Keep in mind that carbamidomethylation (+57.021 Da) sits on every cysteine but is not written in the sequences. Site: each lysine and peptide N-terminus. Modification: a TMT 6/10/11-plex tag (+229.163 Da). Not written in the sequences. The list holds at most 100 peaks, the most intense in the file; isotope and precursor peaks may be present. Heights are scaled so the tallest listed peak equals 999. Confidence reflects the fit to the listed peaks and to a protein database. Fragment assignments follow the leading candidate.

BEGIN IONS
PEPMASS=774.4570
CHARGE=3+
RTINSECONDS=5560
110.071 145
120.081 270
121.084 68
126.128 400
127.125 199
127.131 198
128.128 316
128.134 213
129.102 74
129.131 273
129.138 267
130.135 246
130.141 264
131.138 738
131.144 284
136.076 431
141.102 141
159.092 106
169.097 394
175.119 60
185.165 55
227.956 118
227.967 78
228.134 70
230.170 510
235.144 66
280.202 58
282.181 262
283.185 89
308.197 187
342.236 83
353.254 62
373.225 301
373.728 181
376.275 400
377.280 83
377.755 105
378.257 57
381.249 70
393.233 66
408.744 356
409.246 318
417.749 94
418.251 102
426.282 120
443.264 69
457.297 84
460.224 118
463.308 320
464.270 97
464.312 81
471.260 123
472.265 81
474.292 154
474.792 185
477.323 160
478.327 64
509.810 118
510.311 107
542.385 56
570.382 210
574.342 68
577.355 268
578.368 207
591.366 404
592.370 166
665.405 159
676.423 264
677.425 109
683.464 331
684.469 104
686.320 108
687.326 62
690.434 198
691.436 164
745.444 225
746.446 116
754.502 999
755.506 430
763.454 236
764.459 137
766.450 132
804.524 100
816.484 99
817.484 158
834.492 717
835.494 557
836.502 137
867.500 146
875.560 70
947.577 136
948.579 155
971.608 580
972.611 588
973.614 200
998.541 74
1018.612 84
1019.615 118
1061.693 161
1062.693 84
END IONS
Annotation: y1 +K (376.28), y2 +T (477.32), y3 +T (578.37), y4 +S (665.41), y5 +T (766.45), y6 +T (867.50), y7 +M (998.54), b2 +IN (457.30), b3 +L (570.38), b4 +I (683.46), b5 +A (754.50), b8 +PPL (1061.69), a3 (542.39), internal IAP (282.18), internal PPL (308.20), internal PPLY (471.26), immonium Y (136.08), cleaved tag (230.17), tag reporter (126.13), tag reporter (127.13), tag reporter (127.13), tag reporter (128.13), tag reporter (128.13), tag reporter (129.13), tag reporter (129.14), tag reporter (130.14), tag reporter (130.14), tag reporter (131.14), tag reporter (131.14), internal IAP isotope (283.19), y1 isotope (377.28), internal PPLY isotope (472.27), y2 isotope (478.33), b4 isotope (684.47), b5 isotope (755.51), b8 isotope (1062.69)
Proposed sequence: INLIAPPLYVMTTSTTK [99%]
Mods: only the fixed ones
Chemical formula: C101[13C]8H183N21[15N]2O29S
Precursor mass error: +0.4 ppm
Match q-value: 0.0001
Source protein: Eukaryotic translation initiation factor 2 subunit 1 (eIF2alpha, P41374)
Protein positions: 225-241
Measured neutral mass: 2320.349 Da

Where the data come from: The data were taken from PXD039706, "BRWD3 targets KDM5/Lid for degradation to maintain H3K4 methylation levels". The sample under study is from Drosophila melanogaster. The sample: material: embryos; time: 18-24 h after egg laying; extract: anti-HA immunoprecipitation; mixed conditions: BRWD3-HA IP and Oregon-R control IP, 3 replicates each. The protease used was trypsin. Precursors were fragmented using HCD; instrument: Orbitrap Fusion.